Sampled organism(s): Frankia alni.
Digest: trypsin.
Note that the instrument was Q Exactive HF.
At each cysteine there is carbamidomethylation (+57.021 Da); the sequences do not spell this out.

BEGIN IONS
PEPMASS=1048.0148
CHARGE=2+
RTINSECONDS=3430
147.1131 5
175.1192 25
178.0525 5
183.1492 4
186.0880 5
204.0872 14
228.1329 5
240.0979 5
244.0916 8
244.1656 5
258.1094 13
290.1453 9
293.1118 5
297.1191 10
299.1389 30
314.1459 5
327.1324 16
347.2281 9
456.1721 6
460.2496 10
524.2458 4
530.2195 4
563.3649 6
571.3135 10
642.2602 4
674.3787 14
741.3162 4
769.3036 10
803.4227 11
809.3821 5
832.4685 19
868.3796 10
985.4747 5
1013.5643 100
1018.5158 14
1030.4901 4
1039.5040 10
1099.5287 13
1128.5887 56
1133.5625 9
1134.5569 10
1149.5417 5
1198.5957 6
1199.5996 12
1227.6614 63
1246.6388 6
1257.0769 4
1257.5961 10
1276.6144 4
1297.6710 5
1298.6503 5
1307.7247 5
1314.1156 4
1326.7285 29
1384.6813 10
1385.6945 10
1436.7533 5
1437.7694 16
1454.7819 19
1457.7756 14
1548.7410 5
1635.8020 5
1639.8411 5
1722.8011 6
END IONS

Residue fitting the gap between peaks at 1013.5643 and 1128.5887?
They sit 115.0244 apart, and that matches aspartate (D) (residue mass 115.0269).

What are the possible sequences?
YYEGQQVVDPIETLAVDR
Confidence in the match: 0.90
Competing matches: none close

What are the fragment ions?
y9 (1013.5643), y11 (1227.6614), y10 (1128.5887), a2 (299.1389), y12 (1326.7285), y1 (175.1192), y13 (1454.7819), b2 (327.1324), y13-NH3 (1437.7694), y6 (674.3787), y7 (803.4227), p-NH3^2+ (1039.5040), y4 (460.2496), b6 (769.3036), b7 (868.3796), y2 (290.1453), b3 (456.1721), int GQ (186.0880), b14 (1635.8020), y13-H2O (1436.7533), int GQQ (314.1459), int YE (293.1118), y15 (1639.8411), int QV (228.1329), a6 (741.3162)

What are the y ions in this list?
y1, y2, y4, y6, y7, y9, y10, y11, y12, y13 and y15.